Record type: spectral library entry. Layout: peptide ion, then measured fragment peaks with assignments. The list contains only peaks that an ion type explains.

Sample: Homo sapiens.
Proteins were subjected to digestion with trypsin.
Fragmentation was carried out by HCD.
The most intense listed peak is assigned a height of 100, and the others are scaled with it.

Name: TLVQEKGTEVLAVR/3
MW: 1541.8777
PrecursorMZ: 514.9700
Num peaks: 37
158.093 2 y1-NH3
175.119 14 y1
185.165 4 internal LV-CO
187.144 100 a2
213.160 2 internal LV
215.139 29 b2
228.134 13 internal VQ
240.098 6 internal QE-H2O
240.134 12 internal EK-H2O
257.160 3 y2-NH3
258.108 3 internal QE
258.144 3 internal EK
274.188 5 y2
314.207 2 b3
328.198 2 y3-NH3
345.224 20 y3
357.176 5 internal VQE
458.308 26 y4
477.787 2 y9-H2O++
486.796 8 y9++
542.308 4 y10-H2O++
551.318 2 y10++
557.377 20 y5
606.341 17 y11-H2O++
606.838 20 y11-NH3++
615.345 3 y11++
655.875 2 y12-H2O++
656.379 2 y12-H2O++ isotope
664.880 20 y12++
668.404 2 y6-H2O
686.420 9 y6
787.468 7 y7
826.481 4 y8-H2O
844.488 45 y8
972.583 15 y9
1083.615 3 y10-H2O
1101.626 17 y10
Certainty: highly likely, 90%

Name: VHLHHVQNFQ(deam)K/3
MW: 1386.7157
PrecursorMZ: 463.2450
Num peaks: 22
110.071 100 H immonium
120.081 72 F immonium
129.102 76 y1-H2O
130.086 58 y1-NH3
147.113 58 y1
209.140 41 a2
237.135 96 b2
258.145 26 y2-H2O
276.155 9 y2
312.672 20 b5++
350.218 40 b3
365.192 8 internal HVQ
388.209 37 internal HLH
423.223 10 y3
426.236 13 b7++
430.223 25 y10+++
451.229 20 y7++
459.282 12 a4
479.236 10 internal HVQN
483.256 20 b8++
487.277 28 b4
525.269 18 internal HLHH
Certainty: almost certain, 98%